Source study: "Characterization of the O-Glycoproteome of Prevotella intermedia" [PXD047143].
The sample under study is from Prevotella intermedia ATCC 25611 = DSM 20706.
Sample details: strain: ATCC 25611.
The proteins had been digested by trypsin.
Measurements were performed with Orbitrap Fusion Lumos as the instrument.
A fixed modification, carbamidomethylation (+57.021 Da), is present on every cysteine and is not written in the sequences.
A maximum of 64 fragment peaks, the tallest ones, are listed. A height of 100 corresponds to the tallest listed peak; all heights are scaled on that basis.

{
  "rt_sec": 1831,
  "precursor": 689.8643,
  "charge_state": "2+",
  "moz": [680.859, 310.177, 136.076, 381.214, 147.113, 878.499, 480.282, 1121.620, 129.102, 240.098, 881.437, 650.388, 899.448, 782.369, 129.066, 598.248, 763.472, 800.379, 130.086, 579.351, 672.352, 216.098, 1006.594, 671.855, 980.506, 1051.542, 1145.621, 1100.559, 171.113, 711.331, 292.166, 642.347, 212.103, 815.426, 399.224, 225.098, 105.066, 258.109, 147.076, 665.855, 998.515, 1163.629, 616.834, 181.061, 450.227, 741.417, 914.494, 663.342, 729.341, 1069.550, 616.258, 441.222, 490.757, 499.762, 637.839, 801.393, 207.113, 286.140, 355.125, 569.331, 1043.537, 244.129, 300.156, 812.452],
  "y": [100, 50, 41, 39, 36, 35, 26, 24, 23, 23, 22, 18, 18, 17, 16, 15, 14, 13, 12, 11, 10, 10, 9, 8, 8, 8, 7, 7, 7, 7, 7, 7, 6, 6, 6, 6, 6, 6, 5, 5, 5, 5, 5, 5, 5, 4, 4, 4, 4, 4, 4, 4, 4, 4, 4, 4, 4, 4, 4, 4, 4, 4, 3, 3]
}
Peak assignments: y1 +K 147.113, y2 +Y 310.177, y3 +A 381.214, y4 +V 480.282, y5 +V 579.351, y6 +A 650.388, y7 +L 763.472, y8 +D 878.499, y9 +K 1006.594, y10 +D 1121.620, b2 +(ac)-SQ 258.109, b5 +DKD 616.258, b6 +L 729.341, b7 +A 800.379, b8 +V 899.448, b8(2+) 450.227, b9 +V 998.515, b9(2+) 499.762, b10 +A 1069.550, y1-18 129.102, y1-17 130.086, y2-18 292.166, y11-17(2+) 616.834, b2-18 240.098, b3-18 355.125, b5-18 598.248, b6-18 711.331, b7-18 782.369, b8-18 881.437, b8-18(2+) 441.222, b9-18 980.506, b9-18(2+) 490.757, b10-18 1051.542, precursor-18(2+) 680.859, internal AV 171.113, internal DK 244.129, internal DLA 300.156, internal DLAV 399.224, imm Y 136.076
Top hit: (ac)-SQDKDLAVVAYK
Est. probability: 90%
Modifications: acetylation on the N-terminus
Backbone bonds with an ion: 10 of 11
Observed mass: 1377.714 Da
Order taken from the database: S1-Q2